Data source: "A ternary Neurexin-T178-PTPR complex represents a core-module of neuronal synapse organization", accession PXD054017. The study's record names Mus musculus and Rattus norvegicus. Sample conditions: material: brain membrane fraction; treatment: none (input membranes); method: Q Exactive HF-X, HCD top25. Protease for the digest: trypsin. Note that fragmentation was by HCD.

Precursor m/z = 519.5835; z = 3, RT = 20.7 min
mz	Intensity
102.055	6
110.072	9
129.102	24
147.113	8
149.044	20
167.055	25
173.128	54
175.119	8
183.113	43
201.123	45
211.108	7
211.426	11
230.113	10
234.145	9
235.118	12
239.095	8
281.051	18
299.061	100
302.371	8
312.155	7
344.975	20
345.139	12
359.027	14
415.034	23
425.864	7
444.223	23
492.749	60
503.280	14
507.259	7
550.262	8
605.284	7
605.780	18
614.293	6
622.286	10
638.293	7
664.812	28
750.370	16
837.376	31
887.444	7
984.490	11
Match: EVTQDPHKDVC[+71.0371]SK (75%); else none of these (25%)
Observed mass: 1555.729 Da
Assignments: 147.113 -> y1 +K; 234.145 -> y2 +S; 507.259 -> y4 +VC[+71.0371]; 622.286 -> y5 +D; 887.444 -> y7 +HK; 444.223 -> y7^2+; 984.490 -> y8 +P; 492.749 -> y8^2+; 550.262 -> y9^2+ +D; 614.293 -> y10^2+ +Q; 664.812 -> y11^2+ +T; 129.102 -> y1-H2O; 605.780 -> y10-NH3^2+; 211.108 -> b2-H2O; 312.155 -> b3-H2O; 102.055 -> a1; 201.123 -> a2; 345.139 -> int. TQD; 110.072 -> imm. H